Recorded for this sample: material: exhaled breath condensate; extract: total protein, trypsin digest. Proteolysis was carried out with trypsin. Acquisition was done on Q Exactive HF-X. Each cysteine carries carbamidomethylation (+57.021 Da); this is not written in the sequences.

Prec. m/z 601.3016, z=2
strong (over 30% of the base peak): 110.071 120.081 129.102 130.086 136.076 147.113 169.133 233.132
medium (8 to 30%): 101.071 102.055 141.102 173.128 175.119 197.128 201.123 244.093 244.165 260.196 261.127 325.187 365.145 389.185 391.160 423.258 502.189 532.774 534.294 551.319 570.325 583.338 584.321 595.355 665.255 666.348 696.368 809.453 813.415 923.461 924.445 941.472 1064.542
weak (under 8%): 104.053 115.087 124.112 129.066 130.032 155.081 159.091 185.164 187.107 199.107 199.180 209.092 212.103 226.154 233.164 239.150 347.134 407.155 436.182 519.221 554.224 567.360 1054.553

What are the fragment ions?
* 101.071 = imm Q
* 104.053 = imm M
* 120.081 = imm F
* 129.102 = y1-H2O+
* 130.086 = y1-NH3+
* 136.076 = imm Y
* 147.113 = y1+
* 197.128 = b2-CH4SO+
* 233.132 = a2+
* 244.093 = internal DQ
* 260.196 = y2+
* 261.127 = b2+
* 325.187 = b3-CH4SO+
* 389.185 = b3+
* 391.160 = internal QFD
* 407.155 = internal DQY
* 423.258 = y3+
* 519.221 = internal QFDQ
* 534.294 = y4-NH3+
* 551.319 = y4+
* 554.224 = internal FDQY
* 666.348 = y5+
* 813.415 = y6+
* 923.461 = y7-H2O+
* 924.445 = y7-NH3+
* 941.472 = y7+
* 1054.553 = y8+

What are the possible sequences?
M[Oxidation]IQFDQYIK
Posterior probability: 99%

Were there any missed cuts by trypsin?
Zero missed sites.

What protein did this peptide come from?
Apolipoprotein B-100 (APOB, P04114, Homo sapiens), residues 2178 to 2186.